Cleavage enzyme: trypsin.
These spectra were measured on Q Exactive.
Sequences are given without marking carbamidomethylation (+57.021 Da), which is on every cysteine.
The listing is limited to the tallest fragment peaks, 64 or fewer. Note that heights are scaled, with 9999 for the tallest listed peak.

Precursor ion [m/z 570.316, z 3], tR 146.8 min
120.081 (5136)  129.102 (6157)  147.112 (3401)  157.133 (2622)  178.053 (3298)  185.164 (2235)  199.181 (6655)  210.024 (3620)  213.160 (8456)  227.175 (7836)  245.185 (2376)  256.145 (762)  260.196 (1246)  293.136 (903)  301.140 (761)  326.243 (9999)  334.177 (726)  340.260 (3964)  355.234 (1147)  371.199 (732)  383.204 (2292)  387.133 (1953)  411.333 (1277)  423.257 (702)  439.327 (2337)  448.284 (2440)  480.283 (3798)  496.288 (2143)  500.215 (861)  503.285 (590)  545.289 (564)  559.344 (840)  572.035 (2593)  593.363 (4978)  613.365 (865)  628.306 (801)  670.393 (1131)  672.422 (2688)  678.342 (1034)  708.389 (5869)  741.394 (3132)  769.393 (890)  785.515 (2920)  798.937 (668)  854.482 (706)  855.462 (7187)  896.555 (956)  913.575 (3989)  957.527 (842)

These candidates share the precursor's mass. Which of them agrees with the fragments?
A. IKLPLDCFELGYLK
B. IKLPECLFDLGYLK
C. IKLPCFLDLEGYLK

B

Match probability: 98%
Assigned peaks: 120.081: imm(F), 129.102: y1-H2O, 147.112: y1, 260.196: y2, 334.177: internal-LGY, 371.199: b6(2+), 387.133: internal-PEC, 423.257: y3, 480.283: y4, 500.215: internal-LPEC, 593.363: y5, 708.389: y6, 741.394: b6, 854.482: b7, 855.462: y7
Likely interfering peptide: ILQILAEIVK [z=2] - 227.175: b2, 355.234: b3, 559.344: y5, 672.422: y6, 785.515: y7